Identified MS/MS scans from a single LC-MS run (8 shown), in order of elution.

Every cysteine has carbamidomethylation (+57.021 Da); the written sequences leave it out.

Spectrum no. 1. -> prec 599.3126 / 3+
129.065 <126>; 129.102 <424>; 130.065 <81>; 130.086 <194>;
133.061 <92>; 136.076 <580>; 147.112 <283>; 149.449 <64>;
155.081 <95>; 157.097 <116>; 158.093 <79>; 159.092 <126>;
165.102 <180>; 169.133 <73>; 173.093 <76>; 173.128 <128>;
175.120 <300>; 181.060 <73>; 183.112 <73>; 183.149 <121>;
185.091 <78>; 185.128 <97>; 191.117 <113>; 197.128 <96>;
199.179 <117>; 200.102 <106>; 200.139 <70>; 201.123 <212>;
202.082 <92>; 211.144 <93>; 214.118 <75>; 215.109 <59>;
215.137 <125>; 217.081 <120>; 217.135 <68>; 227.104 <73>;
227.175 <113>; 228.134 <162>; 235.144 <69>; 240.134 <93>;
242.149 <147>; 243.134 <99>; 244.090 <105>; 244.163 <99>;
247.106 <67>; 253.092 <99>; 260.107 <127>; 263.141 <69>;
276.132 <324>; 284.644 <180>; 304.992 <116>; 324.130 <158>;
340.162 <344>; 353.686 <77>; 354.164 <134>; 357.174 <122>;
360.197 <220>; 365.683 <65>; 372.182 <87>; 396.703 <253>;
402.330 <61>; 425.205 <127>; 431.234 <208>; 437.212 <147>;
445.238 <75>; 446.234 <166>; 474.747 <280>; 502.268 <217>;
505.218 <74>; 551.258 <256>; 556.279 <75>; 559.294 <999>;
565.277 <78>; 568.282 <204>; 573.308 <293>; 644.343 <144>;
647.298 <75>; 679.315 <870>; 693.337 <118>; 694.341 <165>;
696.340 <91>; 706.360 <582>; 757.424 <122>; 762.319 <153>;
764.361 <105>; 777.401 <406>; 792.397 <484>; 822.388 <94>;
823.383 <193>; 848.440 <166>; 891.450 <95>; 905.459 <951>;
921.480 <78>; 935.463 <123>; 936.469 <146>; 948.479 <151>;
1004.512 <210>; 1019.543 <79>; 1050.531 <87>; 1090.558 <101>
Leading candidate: DHALNQLVGAAFGAAGQR (very high)
Interpreted peaks:
559.294,y6
905.459,y10
679.315,b6
706.360,y7
792.397,b7
129.102,int. VG-CO
777.401,y8
340.162,b6²⁺
276.132,b5²⁺
175.120,y1
474.747,b9²⁺
551.258,b5
396.703,b7²⁺
360.197,y3
502.268,y5
1004.512,y11
431.234,y4
446.234,b8²⁺
848.440,y9
228.134,int. LN
324.130,b3
948.479,b9
437.212,b4
242.149,int. QL
129.065,int. GA
157.097,int. VG
200.102,int. GAA
1090.558,b11
253.092,b2
185.128,int. AL
158.093,y1-NH3
1019.543,b10
353.686,y7²⁺
200.139,int. LN-CO

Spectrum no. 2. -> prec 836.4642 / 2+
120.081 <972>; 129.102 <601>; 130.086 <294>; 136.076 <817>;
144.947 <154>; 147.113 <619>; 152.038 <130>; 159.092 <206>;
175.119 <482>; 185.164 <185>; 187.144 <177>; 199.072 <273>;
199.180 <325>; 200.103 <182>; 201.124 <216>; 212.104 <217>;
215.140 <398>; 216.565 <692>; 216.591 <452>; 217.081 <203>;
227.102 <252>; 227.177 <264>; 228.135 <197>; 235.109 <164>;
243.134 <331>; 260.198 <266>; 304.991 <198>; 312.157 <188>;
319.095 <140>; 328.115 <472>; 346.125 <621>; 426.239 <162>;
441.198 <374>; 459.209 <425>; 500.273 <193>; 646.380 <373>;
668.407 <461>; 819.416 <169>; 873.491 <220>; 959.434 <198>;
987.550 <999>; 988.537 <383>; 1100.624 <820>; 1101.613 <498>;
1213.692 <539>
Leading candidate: ESELLINNLGETVIK (very high)
Interpreted peaks:
987.550,y9
1100.624,y10
346.125,b3
147.113,y1
129.102,y1-H2O
328.115,b3-H2O
459.209,b4
441.198,b4-H2O
646.380,y6
130.086,y1-NH3
199.072,b2-H2O
260.198,y2
873.491,y8
217.081,b2

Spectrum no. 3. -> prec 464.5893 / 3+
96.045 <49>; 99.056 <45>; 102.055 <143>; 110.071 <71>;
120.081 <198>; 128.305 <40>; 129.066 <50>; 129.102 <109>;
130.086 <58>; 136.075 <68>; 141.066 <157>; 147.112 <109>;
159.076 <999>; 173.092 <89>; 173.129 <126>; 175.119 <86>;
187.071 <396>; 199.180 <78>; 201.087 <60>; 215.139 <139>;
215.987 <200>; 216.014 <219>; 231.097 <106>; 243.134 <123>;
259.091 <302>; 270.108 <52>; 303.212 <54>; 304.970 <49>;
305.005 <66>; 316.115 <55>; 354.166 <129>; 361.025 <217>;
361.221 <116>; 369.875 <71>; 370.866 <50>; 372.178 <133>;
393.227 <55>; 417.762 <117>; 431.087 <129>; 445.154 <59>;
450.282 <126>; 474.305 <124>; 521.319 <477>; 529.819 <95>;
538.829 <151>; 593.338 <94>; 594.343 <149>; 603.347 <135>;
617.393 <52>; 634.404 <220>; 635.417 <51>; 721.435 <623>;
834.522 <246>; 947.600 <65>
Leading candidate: DAEELLSIAFRK (very high)
Interpreted peaks:
159.076,a2
721.435,y6
521.319,y4
187.071,b2
259.091,int. EE
834.522,y7
634.404,y5
120.081,immonium F
538.829,y9²⁺
594.343,y10-H2O²⁺
102.055,immonium E
215.139,int. EL-CO
603.347,y10²⁺
372.178,int. EEL
354.166,int. EEL-H2O
450.282,y3
474.305,y8²⁺
243.134,int. EL
417.762,y7²⁺
361.221,y6²⁺
147.112,y1
129.102,y1-H2O
231.097,int. EE-CO
529.819,y9-H2O²⁺
173.092,int. AE-CO
947.600,y8
201.087,int. AE
445.154,b4
130.086,y1-NH3
316.115,b3
303.212,y2

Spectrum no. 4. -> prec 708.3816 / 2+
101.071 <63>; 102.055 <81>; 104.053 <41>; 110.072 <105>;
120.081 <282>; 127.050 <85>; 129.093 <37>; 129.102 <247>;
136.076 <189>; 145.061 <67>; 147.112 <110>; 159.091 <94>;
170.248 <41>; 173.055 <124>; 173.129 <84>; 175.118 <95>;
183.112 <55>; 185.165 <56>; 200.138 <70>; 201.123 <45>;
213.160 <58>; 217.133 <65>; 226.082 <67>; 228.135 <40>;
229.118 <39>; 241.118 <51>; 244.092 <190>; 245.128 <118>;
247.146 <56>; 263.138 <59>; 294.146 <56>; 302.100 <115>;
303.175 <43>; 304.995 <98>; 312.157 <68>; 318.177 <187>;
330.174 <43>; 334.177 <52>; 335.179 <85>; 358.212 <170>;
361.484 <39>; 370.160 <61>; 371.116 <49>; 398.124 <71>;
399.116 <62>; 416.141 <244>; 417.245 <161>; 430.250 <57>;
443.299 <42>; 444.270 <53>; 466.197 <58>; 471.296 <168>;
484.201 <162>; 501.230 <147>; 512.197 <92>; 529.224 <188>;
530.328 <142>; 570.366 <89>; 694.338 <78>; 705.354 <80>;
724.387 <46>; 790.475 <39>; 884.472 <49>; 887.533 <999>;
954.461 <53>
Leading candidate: GDENIPFLLVGNK (very high)
Interpreted peaks:
887.533,y8
120.081,immonium F
129.102,y1-H2O
416.141,b4
244.092,int. EN
529.224,b5
318.177,y3
358.212,int. IPF
471.296,int. IPFL
417.245,y4
501.230,a5
530.328,y5
173.055,b2
245.128,int. PF
302.100,b3
147.112,y1
512.197,b5-NH3
570.366,int. PFLLV
102.055,immonium E
200.138,int. NI-CO
145.061,a2
226.082,int. EN-H2O
217.133,int. PF-CO
399.116,b4-NH3
213.160,int. LV
185.165,int. LV-CO
444.270,y8²⁺
228.135,int. NI
790.475,y7

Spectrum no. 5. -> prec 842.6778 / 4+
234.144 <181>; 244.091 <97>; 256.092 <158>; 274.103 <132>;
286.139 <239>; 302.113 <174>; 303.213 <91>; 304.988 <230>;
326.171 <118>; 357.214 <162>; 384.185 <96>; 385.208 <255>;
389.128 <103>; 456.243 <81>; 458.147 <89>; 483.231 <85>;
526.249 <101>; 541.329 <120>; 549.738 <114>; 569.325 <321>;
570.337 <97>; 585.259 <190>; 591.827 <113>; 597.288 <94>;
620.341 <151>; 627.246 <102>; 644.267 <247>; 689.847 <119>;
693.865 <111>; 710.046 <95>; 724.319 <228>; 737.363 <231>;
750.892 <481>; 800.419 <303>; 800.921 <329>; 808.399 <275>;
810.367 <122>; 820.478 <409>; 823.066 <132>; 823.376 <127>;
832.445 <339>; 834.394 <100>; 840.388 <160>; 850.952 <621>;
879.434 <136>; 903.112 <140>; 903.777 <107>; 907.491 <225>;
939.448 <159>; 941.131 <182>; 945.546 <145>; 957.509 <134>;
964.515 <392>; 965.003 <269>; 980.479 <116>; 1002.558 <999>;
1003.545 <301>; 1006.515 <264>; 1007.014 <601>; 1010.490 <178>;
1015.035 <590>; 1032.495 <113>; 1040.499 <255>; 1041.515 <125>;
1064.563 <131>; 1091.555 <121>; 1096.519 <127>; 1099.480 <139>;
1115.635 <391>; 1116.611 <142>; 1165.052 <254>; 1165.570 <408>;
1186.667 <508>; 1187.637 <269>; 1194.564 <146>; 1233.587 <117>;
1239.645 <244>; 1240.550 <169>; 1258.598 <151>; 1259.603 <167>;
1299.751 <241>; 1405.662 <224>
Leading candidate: WDVNEPVEEAAVTNLTVNFGPQHPAAHGVLR (high)
Interpreted peaks:
850.952,y16²⁺
1007.014,y19-NH3²⁺+i
1015.035,y19²⁺
750.892,y14²⁺
820.478,y8
964.515,y18²⁺
800.921,y15²⁺+i
800.419,y15²⁺
1006.515,y19-NH3²⁺
644.267,b5
907.491,y17²⁺
302.113,b2
1240.550,b11
840.388,b7
620.341,y12²⁺
1064.563,y20²⁺
326.171,int. EPV
591.827,y11²⁺
693.865,y13²⁺
627.246,b5-NH3
526.249,int. PVEEA
710.046,y20³⁺
597.288,int. PVEEAA

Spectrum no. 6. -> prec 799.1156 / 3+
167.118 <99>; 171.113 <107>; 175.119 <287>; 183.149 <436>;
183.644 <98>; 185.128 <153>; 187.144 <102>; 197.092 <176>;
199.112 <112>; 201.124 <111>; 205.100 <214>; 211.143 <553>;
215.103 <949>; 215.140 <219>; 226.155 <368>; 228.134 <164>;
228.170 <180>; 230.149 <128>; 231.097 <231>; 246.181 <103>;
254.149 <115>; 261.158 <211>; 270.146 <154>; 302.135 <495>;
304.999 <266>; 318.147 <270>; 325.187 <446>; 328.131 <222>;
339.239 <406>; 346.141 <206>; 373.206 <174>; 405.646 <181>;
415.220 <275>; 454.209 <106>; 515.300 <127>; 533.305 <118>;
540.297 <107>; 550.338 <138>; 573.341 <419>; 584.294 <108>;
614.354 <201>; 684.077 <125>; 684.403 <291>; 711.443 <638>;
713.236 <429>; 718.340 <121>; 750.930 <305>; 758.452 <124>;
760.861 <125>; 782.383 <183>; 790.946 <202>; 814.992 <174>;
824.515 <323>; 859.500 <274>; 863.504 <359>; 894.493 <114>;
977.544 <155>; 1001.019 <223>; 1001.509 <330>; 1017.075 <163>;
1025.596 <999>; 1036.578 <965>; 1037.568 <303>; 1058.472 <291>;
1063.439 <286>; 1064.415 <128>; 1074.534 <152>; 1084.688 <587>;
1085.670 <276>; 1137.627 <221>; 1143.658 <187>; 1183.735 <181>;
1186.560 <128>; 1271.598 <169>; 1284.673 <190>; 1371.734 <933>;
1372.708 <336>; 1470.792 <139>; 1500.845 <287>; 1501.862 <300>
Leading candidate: [+42.0106]-ATMPLNPKPFLNGLTGKPVMVK (very high)
Interpreted peaks:
1025.596,y19²⁺
215.103,b2
325.187,int. PLN
573.341,y5
863.504,y16²⁺
750.930,y14²⁺
684.403,y6-NH3
1500.845,y14
859.500,y8
318.147,a3
328.131,b3-H2O
346.141,b3
1143.658,y11
228.170,y2-H2O
197.092,b2-H2O
814.992,y15²⁺
1017.075,y19-NH3²⁺
515.300,y10²⁺
758.452,y7
246.181,y2

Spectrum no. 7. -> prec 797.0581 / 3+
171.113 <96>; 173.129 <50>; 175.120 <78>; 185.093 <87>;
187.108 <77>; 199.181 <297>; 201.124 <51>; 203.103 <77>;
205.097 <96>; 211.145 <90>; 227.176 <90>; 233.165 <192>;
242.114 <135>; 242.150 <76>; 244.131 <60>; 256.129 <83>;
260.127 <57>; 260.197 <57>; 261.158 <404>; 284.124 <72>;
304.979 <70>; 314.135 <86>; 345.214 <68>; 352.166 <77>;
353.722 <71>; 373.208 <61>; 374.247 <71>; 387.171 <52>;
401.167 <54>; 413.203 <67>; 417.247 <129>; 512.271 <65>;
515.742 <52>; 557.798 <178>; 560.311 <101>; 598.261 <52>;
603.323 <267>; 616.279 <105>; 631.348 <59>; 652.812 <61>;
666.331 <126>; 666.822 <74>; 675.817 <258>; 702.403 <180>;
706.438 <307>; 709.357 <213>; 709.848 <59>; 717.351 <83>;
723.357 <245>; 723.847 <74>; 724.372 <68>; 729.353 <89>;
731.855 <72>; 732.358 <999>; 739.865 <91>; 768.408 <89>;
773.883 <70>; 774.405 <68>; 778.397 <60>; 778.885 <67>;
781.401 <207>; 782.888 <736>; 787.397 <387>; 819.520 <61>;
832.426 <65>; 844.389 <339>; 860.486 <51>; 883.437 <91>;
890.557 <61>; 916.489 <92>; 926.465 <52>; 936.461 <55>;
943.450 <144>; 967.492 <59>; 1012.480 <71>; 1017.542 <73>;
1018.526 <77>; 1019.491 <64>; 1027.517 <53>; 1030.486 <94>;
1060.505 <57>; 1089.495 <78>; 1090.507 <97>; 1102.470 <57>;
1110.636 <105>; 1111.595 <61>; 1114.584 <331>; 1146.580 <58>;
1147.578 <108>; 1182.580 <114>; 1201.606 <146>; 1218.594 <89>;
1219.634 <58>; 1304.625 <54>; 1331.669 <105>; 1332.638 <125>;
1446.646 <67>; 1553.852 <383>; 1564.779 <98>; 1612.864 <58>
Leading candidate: GFFWSTVPGEVADLDHAGGLTGR (very high)
Interpreted peaks:
782.888,y16²⁺
1182.580,y12
560.311,y6
1564.779,y16
1090.507,b10-H2O
205.097,b2
883.437,y9
768.408,y8
175.120,y1
352.166,b3
773.883,y16-H2O²⁺
832.426,y17²⁺
1019.491,y20²⁺
631.348,y7
926.465,y19²⁺

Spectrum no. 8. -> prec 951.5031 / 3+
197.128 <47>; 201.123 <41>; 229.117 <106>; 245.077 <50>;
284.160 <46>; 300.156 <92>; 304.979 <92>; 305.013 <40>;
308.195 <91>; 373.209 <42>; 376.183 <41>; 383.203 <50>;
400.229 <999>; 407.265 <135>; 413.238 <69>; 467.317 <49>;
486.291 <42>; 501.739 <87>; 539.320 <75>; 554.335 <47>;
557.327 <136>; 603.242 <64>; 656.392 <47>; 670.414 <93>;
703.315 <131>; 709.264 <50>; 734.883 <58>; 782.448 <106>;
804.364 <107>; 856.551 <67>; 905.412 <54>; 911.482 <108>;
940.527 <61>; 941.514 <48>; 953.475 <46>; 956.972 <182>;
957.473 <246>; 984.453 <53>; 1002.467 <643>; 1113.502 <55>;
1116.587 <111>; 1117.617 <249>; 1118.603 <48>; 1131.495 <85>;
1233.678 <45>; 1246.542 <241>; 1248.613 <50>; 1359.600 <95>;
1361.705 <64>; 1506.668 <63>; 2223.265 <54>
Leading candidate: LSTAIALVGNPPIVFLDEPTTGMDPGAR (very high)
Interpreted peaks:
400.229,y4
1002.467,y10
1117.617,b12-NH3
957.473,y18²⁺+i
1246.542,y12
956.972,y18²⁺
557.327,b6
407.265,int. PPIV
703.315,y7
804.364,y8
229.117,int. LD
1359.600,y13
670.414,b7
300.156,int. PTT
308.195,int. PPI
501.739,y10²⁺
1131.495,y11
539.320,b6-H2O
603.242,int. PTTGMD
1361.705,y27-NH3²⁺
1506.668,y14
1113.502,y11-H2O
905.412,y9
984.453,y10-H2O
245.077,int. DE
383.203,y4-NH3
554.335,int. PPIVF
284.160,b3-H2O
373.209,b4
486.291,b5
376.183,int. FLD
201.123,b2

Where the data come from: Cleaved with trypsin. Fragmentation by HCD; spectra measured on Q Exactive HF-X.